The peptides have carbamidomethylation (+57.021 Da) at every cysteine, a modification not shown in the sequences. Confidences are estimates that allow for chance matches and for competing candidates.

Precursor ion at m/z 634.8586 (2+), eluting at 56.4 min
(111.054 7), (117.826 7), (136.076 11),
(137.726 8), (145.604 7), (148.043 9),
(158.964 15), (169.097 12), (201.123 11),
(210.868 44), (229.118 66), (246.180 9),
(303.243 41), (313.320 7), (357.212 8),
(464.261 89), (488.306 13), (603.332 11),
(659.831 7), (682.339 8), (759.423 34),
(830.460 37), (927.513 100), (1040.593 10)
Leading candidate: LDLPAGVDIEVK, probability 99%
Elemental formula: C57H97N13O19; Calculated monoisotopic mass: 1267.7024 Da; From protein: Small ribosomal subunit protein uS10 (rpsJ, P74226); Species: Synechocystis sp.; Stretches of unproven order: L1-D2, G6-V7, I9-E10, V11-K12
Assigned peaks:
246.180 y2
488.306 y4
603.332 y5
759.423 y7
830.460 y8
927.513 y9
464.261 y9++
1040.593 y10
229.118 b2
357.212 y3-H2O
201.123 a2
169.097 int(PA)

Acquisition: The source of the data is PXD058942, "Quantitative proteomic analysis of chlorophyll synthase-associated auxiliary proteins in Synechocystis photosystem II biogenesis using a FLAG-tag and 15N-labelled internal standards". Sample origin: Synechocystis sp. PCC 6803. The study examines how chlorophyll synthase (ChlG) associates with Ycf39 and the high-light-inducible proteins HliC and HliD during photosystem II biogenesis in Synechocystis. FLAG-tagged ChlG complexes were pulled down from thylakoid membranes and quantified by mass spectrometry against 15N-labelled artificial protein standards. The deposited runs are two replicate pulldowns from the HliC knock-out strain after a shift to high light. Recorded for this sample: strain: FLAG-ChlG/ΔchlG/ΔhliC; genotype: FLAG-tagged ChlG, chlG deletion, hliC knockout; material: thylakoid membranes; treatment: high light (300 µmol photons m-2 s-1); time: 2 h high light; medium: BG11; extract: anti-FLAG pulldown of FLAG-ChlG complexes. Protease for the digest: trypsin. Instrument = Q Exactive HF.